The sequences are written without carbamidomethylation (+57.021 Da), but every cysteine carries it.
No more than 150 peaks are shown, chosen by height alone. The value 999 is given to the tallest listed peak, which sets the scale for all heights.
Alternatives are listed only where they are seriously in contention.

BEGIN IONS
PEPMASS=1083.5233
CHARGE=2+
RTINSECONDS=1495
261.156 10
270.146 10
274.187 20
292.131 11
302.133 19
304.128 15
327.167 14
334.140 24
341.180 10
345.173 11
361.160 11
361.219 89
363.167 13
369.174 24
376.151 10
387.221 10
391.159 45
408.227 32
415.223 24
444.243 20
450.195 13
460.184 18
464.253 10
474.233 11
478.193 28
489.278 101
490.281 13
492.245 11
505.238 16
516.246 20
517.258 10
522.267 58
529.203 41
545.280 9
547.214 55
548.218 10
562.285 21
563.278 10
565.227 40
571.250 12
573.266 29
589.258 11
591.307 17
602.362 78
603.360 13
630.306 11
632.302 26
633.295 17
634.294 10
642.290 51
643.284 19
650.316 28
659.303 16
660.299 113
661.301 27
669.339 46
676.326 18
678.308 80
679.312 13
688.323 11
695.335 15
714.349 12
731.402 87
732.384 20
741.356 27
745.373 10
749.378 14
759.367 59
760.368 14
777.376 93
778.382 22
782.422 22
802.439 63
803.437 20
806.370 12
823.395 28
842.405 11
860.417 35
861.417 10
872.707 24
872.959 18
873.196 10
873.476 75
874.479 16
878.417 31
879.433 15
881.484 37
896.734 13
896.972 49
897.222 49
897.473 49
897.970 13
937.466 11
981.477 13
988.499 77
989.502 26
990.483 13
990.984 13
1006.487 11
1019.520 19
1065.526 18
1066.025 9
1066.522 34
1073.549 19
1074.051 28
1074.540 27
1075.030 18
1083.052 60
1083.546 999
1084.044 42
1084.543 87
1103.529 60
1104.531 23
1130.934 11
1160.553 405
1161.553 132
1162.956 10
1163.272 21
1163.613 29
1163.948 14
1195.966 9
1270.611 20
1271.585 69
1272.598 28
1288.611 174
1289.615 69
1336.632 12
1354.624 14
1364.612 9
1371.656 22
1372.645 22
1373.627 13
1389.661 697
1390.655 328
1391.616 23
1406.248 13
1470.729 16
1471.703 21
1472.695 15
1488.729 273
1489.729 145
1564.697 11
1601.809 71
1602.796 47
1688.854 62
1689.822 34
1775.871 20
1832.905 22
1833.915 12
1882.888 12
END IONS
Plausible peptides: {"DAFGSSLVTQGDDAAELQSVR": "tentative", "DAFGSSLVTQGDDAAEIQSVR": "tentative"}
The sequence fits with Ile and with Leu.
Observed mass: 2165.032 Da
Assigned peaks, taking the likeliest candidate:
274.19 → y2+
292.13 → internal FGS
334.14 → b3+
361.22 → y3+
363.17 → a4+
387.22 → internal SSLV
391.16 → b4+
450.20 → a5+
460.18 → b5-H2O+
478.19 → b5+
489.28 → y4+
490.28 → y4+ M+1
547.21 → b6-H2O+
548.22 → b6-H2O+ M+1
565.23 → b6+
602.36 → y5+
650.32 → a7+
660.30 → b7-H2O+
661.30 → b7-H2O+ M+1
678.31 → b7+
679.31 → b7+ M+1
695.34 → y13++
731.40 → y6+
749.38 → a8+
759.37 → b8-H2O+
760.37 → b8-H2O+ M+1
777.38 → b8+
778.38 → b8+ M+1
802.44 → y7+
803.44 → y7+ M+1
860.42 → b9-H2O+
861.42 → b9-H2O+ M+1
873.48 → y8+
874.48 → y8+ M+1
878.42 → b9+
879.43 → y17-H2O++
981.48 → y19-H2O++
988.50 → y9+
989.50 → y9+ M+1
990.48 → y19++
990.98 → y19++ M+1
1006.49 → b10+
1103.53 → y10+
1104.53 → y10+ M+1
1160.55 → y11+
1161.55 → y11+ M+1
1270.61 → y12-H2O+
1271.59 → y12-NH3+
1272.60 → y12-NH3+ M+1
1288.61 → y12+
1289.62 → y12+ M+1
1371.66 → y13-H2O+
1389.66 → y13+
1390.66 → y13+ M+1
1470.73 → y14-H2O+
1471.70 → y14-NH3+
1472.70 → y14-NH3+ M+1
1488.73 → y14+
1489.73 → y14+ M+1
1601.81 → y15+
1688.85 → y16+
1775.87 → y17+
1832.91 → y18+
1833.92 → y18+ M+1

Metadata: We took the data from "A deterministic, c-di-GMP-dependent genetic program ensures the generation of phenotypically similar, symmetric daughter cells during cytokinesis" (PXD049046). Sampled organism(s): Myxococcus xanthus. Conditions of this sample: material: cells; treatment: biotin 100 µM and cephalexin 35 µg/ml; time: 4 h; medium: 1% CTT liquid medium; extract: streptavidin enrichment of biotinylated proteins, on-bead tryptic digest. The digesting enzyme was trypsin. Instrument = Orbitrap Exploris 480; fragmentation = HCD.